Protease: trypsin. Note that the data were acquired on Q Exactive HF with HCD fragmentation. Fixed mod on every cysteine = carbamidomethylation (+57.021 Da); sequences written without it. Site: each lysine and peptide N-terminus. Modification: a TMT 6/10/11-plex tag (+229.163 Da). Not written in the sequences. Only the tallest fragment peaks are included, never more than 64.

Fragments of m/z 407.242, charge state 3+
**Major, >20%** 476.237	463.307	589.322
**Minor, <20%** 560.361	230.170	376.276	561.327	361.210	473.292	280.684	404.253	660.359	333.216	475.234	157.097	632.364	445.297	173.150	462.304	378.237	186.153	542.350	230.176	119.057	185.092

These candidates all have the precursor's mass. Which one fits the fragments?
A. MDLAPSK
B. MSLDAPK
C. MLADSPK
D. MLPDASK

Candidate A. Matching b and y ions: 8 for A, 3 for B, 5 for C and 3 for D.

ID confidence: high
Annotation: 376.276 y1 | 463.307 y2 | 560.361 y3 | 280.684 y3^2 | 361.210 b1 | 476.237 b2 | 589.322 b3 | 660.359 b4 | 445.297 y2-H2O | 542.350 y3-H2O | 333.216 a1 | 561.327 a3 | 632.364 a4 | 157.097 internal PS-CO | 185.092 internal PS | 230.170 whole tag